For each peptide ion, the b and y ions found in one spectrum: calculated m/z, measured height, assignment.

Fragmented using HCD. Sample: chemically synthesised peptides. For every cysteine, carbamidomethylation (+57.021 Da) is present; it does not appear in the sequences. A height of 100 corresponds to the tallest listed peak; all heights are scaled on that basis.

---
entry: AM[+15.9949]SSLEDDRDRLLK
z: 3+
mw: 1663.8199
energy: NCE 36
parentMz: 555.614
Mz: [147.11,219.08,260.20,306.11,373.28,400.76,458.27,515.79,529.38,580.31,636.85,644.41,680.36,723.88,797.40]
relInt: [4,13,2,2,1,18,40,7,8,10,15,2,27,100,5]
ann: ["y(1)","b(2)","y(2)","b(3)","y(3)","y(6)(2+)","y(7)(2+)","y(8)(2+)","y(4)","y(9)(2+)","y(10)(2+)","y(5)","y(11)(2+)","y(12)(2+)","y(13)(2+)"]

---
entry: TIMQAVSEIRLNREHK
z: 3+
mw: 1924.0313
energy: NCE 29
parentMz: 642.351
Mz: [215.14,533.32,565.31,641.35,690.89,726.41,790.44,855.96,912.50]
relInt: [14,2,2,7,12,32,29,100,2]
ann: ["b(2)","y(8)(2+)","b(10)(2+)","y(10)(2+)","y(11)(2+)","y(12)(2+)","y(13)(2+)","y(14)(2+)","y(15)(2+)"]

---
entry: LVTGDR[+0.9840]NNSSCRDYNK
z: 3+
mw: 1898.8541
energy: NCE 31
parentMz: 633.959
Mz: [147.11,213.16,261.16,314.21,424.22,539.25,707.81,738.83,793.83,844.36,893.89]
relInt: [5,37,9,3,11,18,3,2,12,100,12]
ann: ["y(1)","b(2)","y(2)","b(3)","y(3)","y(4)","y(11)(2+)","b(13)(2+)","y(13)(2+)","y(14)(2+)","y(15)(2+)"]

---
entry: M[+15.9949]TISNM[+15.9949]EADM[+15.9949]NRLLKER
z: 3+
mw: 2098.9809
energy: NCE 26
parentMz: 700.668
Mz: [175.12,249.09,362.17,449.21,538.31,595.82,631.34,695.86,769.38,826.40,869.91,926.46,976.98]
relInt: [3,32,19,3,7,3,5,7,8,19,100,47,9]
ann: ["y(1)","b(2)","b(3)","b(4)","y(8)(2+)","y(9)(2+)","y(10)(2+)","y(11)(2+)","y(12)(2+)","y(13)(2+)","y(14)(2+)","y(15)(2+)","y(16)(2+)"]

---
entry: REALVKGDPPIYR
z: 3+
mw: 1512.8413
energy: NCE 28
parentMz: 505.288
Mz: [175.12,274.66,323.19,357.19,377.73,435.25,470.27,473.26,483.77,548.32,569.34,588.84,645.37,670.37,697.44,754.46,760.40,817.42,869.48,945.52]
relInt: [2,2,33,2,6,86,14,5,5,15,40,2,100,1,4,1,2,10,14,2]
ann: ["y(1)","y(4)(2+)","y(5)(2+)","b(3)","b(7)(2+)","b(8)(2+)","b(4)","y(8)(2+)","b(9)(2+)","y(4)","b(5)","b(11)(2+)","y(5)","b(12)(2+)","b(6)","b(7)","y(6)","y(7)","b(8)","y(8)"]

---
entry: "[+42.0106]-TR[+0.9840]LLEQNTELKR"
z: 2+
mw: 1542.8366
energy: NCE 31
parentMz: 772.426
Mz: [175.12,301.15,303.21,414.23,416.30,509.27,527.32,545.34,565.81,622.35,646.39,760.43,888.49,999.51,1017.53,1130.62,1243.70]
relInt: [25,54,6,42,10,3,5,10,15,27,7,31,46,9,100,76,33]
ann: ["y(1)","b(2)","y(2)","b(3)","y(3)","y(8)(2+)","b(4)","y(4)","y(9)(2+)","y(10)(2+)","y(5)","y(6)","y(7)","b(8)","y(8)","y(9)","y(10)"]

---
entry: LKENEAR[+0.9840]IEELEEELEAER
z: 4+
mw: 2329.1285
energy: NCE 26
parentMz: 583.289
Mz: [175.12,242.19,304.16,309.17,375.20,438.21,504.24,542.79,607.31,617.33,663.85,728.37,746.37,792.89,857.41,858.92,875.41,913.95,1213.61]
relInt: [11,2,8,12,49,3,81,2,39,44,59,75,15,71,100,4,12,12,4]
ann: ["y(1)","b(2)","y(2)","y(5)(2+)","y(3)","y(7)(2+)","y(4)","b(9)(2+)","b(10)(2+)","y(5)","b(11)(2+)","b(12)(2+)","y(6)","b(13)(2+)","b(14)(2+)","y(14)(2+)","y(7)","b(15)(2+)","b(10)"]

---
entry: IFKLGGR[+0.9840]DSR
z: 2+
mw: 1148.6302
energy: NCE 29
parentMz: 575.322
Mz: [175.12,261.16,262.15,377.18,389.25,445.25,502.34,518.78,559.36,591.28,648.31,761.39,888.49,889.48,1036.55]
relInt: [2,20,61,9,18,98,42,42,6,12,100,97,14,49,8]
ann: ["y(1)","b(2)","y(2)","y(3)","b(3)","y(8)(2+)","b(4)","y(9)(2+)","b(5)","y(5)","y(6)","y(7)","b(8)","y(8)","y(9)"]

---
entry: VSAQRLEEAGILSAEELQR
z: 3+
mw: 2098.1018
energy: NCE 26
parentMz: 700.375
Mz: [175.12,187.11,303.18,373.20,416.26,416.71,457.24,473.25,492.76,521.27,542.30,545.30,577.81,634.35,655.39,674.35,677.87,713.39,745.38,777.91,784.43,832.42,913.47,945.50,957.01,984.51,1000.52,1041.53,1058.58,1115.61,1154.62,1267.70]
relInt: [6,3,8,2,10,3,5,15,5,38,2,17,38,11,3,40,11,2,42,2,4,100,6,42,3,6,3,47,2,4,35,5]
ann: ["y(1)","b(2)","y(2)","y(6)(2+)","y(3)","y(7)(2+)","b(8)(2+)","y(8)(2+)","b(9)(2+)","b(10)(2+)","b(5)","y(4)","b(11)(2+)","b(12)(2+)","b(6)","y(5)","b(13)(2+)","b(14)(2+)","y(6)","b(15)(2+)","b(7)","y(7)","b(8)","y(8)","y(17)(2+)","b(9)","y(18)(2+)","b(10)","y(9)","y(10)","b(11)","b(12)"]

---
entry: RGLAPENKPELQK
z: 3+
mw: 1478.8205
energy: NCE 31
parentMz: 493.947
Mz: [147.11,248.16,275.17,307.68,327.21,371.73,388.26,398.25,428.75,482.27,495.30,517.30,541.80,546.79,603.34,614.35,624.35,667.36,738.39,742.45,856.49,866.48,985.53,1082.58]
relInt: [19,4,7,11,9,4,14,100,12,6,2,6,5,10,11,100,57,6,39,7,8,13,2,2]
ann: ["y(1)","b(5)(2+)","y(2)","y(5)(2+)","b(3)","y(6)(2+)","y(3)","b(4)","y(7)(2+)","b(9)(2+)","b(5)","y(4)","y(9)(2+)","b(10)(2+)","b(11)(2+)","y(5)","b(6)","b(12)(2+)","b(7)","y(6)","y(7)","b(8)","y(8)","y(9)"]

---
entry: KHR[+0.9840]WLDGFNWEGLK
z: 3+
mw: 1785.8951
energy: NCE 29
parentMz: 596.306
Mz: [147.11,260.20,266.16,305.17,316.67,317.22,361.71,373.70,419.22,423.25,446.26,447.73,475.74,521.27,578.29,589.80,609.33,632.34,682.84,746.38,764.36,820.90,837.44,893.45,894.46,950.47,1041.53,1065.50,1155.57,1178.58,1364.66]
relInt: [20,4,14,8,5,41,10,8,27,12,30,10,2,5,10,1,11,63,6,100,3,1,8,21,19,58,3,63,4,8,1]
ann: ["y(1)","y(2)","b(2)","b(4)(2+)","y(5)(2+)","y(3)","b(5)(2+)","y(6)(2+)","b(6)(2+)","b(3)","y(4)","b(7)(2+)","y(8)(2+)","b(8)(2+)","b(9)(2+)","y(10)(2+)","b(4)","y(5)","y(11)(2+)","y(6)","b(12)(2+)","b(13)(2+)","b(6)","y(7)","b(7)","y(8)","b(8)","y(9)","b(9)","y(10)","y(11)"]

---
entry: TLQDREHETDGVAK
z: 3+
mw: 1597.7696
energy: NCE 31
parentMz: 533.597
Mz: [147.11,215.14,218.15,317.22,374.24,428.71,440.72,458.22,489.27,505.24,555.76,571.28,590.31,613.28,628.80,641.79,691.32,692.83,719.36,726.84,743.37,749.37,856.42,880.43,1009.47]
relInt: [19,17,22,1,16,4,10,1,4,12,5,11,14,12,21,40,11,100,11,5,5,13,1,3,1]
ann: ["y(1)","b(2)","y(2)","y(3)","y(4)","y(8)(2+)","b(7)(2+)","b(4)","y(5)","b(8)(2+)","b(9)(2+)","y(10)(2+)","y(6)","b(10)(2+)","y(11)(2+)","b(11)(2+)","b(12)(2+)","y(12)(2+)","y(7)","b(13)(2+)","b(6)","y(13)(2+)","y(8)","b(7)","b(8)"]

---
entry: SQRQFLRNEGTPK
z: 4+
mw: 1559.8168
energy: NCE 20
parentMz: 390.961
Mz: [147.11,186.60,216.10,244.17,250.63,324.17,345.21,354.53,372.20,387.20,401.21,402.23,406.21,439.89,449.25,457.76,458.76,472.24,491.94,500.26,515.78,531.29,580.30,595.32,608.81,645.32,647.33,659.34]
relInt: [3,5,9,22,8,4,3,4,6,42,15,4,5,2,100,55,6,3,54,8,4,29,4,7,15,1,2,6]
ann: ["y(1)","b(3)(2+)","b(2)","y(2)","b(4)(2+)","b(5)(2+)","y(3)","y(9)(3+)","b(3)","b(9)(3+)","y(7)(2+)","y(4)","b(10)(3+)","b(11)(3+)","y(11)(3+)","y(8)(2+)","b(7)(2+)","b(12)(3+)","y(12)(3+)","b(4)","b(8)(2+)","y(9)(2+)","b(9)(2+)","y(10)(2+)","b(10)(2+)","y(6)","b(5)","b(11)(2+)"]

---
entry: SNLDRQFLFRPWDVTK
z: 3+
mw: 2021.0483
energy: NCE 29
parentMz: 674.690
Mz: [147.11,202.08,248.16,347.23,430.19,639.34,745.39,796.94,838.42,861.42,887.95,938.48,974.51]
relInt: [22,7,17,18,1,7,4,5,100,3,36,34,1]
ann: ["y(1)","b(2)","y(2)","y(3)","b(4)","b(10)(2+)","y(6)","y(12)(2+)","b(13)(2+)","b(7)","b(14)(2+)","b(15)(2+)","b(8)"]